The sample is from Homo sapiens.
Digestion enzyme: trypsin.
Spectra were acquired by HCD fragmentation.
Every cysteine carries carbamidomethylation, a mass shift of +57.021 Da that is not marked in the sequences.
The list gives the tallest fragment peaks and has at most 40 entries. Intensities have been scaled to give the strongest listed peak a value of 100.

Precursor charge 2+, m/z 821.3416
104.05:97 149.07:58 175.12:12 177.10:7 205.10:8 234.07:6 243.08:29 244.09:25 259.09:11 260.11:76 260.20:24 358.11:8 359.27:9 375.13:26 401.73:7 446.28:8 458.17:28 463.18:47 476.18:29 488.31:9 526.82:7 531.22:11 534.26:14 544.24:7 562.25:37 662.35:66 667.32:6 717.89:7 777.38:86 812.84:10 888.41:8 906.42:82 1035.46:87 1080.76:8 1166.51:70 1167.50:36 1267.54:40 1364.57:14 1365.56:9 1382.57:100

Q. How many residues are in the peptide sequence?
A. Peptide length = 14 residues.

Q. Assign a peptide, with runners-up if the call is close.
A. MQDTMEEN(+0.98)SESALR
Probability: 0.99

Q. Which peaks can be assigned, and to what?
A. [(1382.57, "y12"), (104.05, "imm. M"), (1035.46, "y9"), (777.38, "y7"), (906.42, "y8"), (260.11, "b2"), (1166.51, "y10"), (662.35, "y6"), (1267.54, "y11"), (243.08, "b2-NH3"), (476.18, "b4"), (458.17, "b4-H2O"), (375.13, "b3"), (244.09, "int(QD)"), (1364.57, "y12-H2O"), (175.12, "y1"), (259.09, "int(EE)"), (812.84, "precursor-NH3^2"), (1365.56, "y12-NH3"), (446.28, "y4"), (888.41, "y8-H2O"), (358.11, "b3-NH3")]

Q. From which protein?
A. Tyrosine-protein phosphatase non-receptor type 2 (PTPN2, P17706), residues 337 to 350.

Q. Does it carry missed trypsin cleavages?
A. No missed sites.

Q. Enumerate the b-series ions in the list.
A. b2, b3 and b4.

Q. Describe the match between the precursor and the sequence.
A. That is an error of +1.7 ppm, since the calculated m/z is 821.3402.